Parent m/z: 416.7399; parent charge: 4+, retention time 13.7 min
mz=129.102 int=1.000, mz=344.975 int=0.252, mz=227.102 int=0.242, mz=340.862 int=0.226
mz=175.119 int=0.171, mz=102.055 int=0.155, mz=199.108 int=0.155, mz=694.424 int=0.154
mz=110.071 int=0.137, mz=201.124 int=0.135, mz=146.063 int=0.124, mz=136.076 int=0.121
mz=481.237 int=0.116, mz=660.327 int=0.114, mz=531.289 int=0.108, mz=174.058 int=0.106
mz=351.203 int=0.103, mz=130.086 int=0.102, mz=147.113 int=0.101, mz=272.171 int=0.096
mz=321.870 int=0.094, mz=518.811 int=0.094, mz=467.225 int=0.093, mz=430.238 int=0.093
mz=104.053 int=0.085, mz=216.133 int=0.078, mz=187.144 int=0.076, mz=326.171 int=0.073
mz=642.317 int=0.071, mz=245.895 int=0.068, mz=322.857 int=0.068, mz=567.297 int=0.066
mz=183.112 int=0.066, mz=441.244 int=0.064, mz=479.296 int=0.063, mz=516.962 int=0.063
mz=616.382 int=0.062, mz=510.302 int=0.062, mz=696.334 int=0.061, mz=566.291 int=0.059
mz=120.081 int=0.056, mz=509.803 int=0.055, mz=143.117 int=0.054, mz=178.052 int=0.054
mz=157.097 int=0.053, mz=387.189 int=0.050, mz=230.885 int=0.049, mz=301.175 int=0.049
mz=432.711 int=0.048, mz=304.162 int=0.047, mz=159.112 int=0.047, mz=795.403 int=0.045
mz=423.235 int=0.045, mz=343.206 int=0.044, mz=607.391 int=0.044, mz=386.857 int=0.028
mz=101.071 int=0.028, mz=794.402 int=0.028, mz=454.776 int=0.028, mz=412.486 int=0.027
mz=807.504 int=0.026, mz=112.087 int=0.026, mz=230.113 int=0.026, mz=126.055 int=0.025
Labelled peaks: 147.11 [y1], 351.20 [y3], 479.30 [y4], 607.39 [y5], 694.42 [y6], 807.50 [y7], 454.78 [y8++], 518.81 [y10++], 227.10 [b2], 326.17 [b3], 129.10 [y1-H2O], 130.09 [y1-NH3], 509.80 [y10-H2O++], 510.30 [y10-NH3++], 199.11 [a2], 412.49 [precursor-NH3++++], 230.11 [int GAT], 102.06 [E immonium], 120.08 [F immonium]
Shortlist: {"PEVSSKGATISKKGFK": "99%"}
Modified residues: none; Monoisotopic mass: 1662.9305 Da; Mass error: +0.0 ppm; Bonds covered: 10 of 15; Protein's organism: Homo sapiens

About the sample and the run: The origin of the sample is Homo sapiens. Sample conditions: material: ejaculated spermatozoa. The enzyme used for digestion was trypsin. Note that fragmentation was by HCD.